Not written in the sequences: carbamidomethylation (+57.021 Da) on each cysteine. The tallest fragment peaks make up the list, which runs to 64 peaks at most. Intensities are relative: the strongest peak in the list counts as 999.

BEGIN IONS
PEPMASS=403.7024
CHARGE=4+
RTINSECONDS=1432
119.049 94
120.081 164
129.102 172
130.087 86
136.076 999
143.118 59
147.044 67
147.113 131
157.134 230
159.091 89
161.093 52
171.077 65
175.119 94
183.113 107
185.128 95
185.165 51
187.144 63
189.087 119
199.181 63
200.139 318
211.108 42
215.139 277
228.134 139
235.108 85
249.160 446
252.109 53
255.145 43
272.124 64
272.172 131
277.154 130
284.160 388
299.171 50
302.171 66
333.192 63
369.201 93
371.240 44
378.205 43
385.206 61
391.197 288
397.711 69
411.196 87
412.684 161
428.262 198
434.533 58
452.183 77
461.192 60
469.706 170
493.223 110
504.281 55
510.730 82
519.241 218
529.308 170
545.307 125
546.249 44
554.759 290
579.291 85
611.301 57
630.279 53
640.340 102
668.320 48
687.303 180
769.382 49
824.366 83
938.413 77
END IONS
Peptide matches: {"YINLAVNHGHCWK": "99%"}
Chemical formula: C73H106N22O18S; Calculated monoisotopic mass: 1610.7776 Da; Backbone bonds with an ion: 11 of 12; Protein: Importin N-terminal domain-containing protein (NEZAVI_LOCUS779, A0A9P0E1T0); Residues: 328-340; Taxon: Nezara viridula; Precursor neutral mass: 1610.780 Da; Order not shown by the fragments: Y1-I2
Peak assignments: [(136.076, "imm(Y)"), (249.160, "a2+"), (200.139, "internal-IN-CO"), (554.759, "y9++"), (391.197, "b3+"), (157.134, "internal-LA-CO"), (519.241, "y8++"), (687.303, "y5+"), (129.102, "y1-H2O+"), (469.706, "y7++"), (412.684, "y6++"), (228.134, "internal-IN"), (147.113, "y1+"), (277.154, "b2+"), (493.223, "y3+"), (185.128, "internal-LA"), (159.091, "imm(W)"), (130.087, "y1-NH3+"), (824.366, "y6+"), (510.730, "y8-NH3++"), (938.413, "y7+"), (333.192, "y2+"), (461.192, "y7-NH3++"), (611.301, "y10++"), (504.281, "b4+"), (630.279, "y4+"), (252.109, "internal-NH"), (299.171, "internal-NLA"), (668.320, "y11++"), (546.249, "y9-NH3++")]

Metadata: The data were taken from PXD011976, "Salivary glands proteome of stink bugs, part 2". The sample under study is from Nezara viridula. Salivary gland proteomes of two phytophagous stink bugs, the invasive brown marmorated stink bug and the native southern green stink bug, were characterised by LC-MS/MS to compare salivary protein functions relevant to plant-insect interactions. This part of the dataset holds the southern green stink bug sample. Recorded for this sample: material: salivary glands; sex and stage: mature female; extract: soluble protein extract, trypsin digest. Proteins were subjected to digestion with trypsin. MS used: Q Exactive Plus.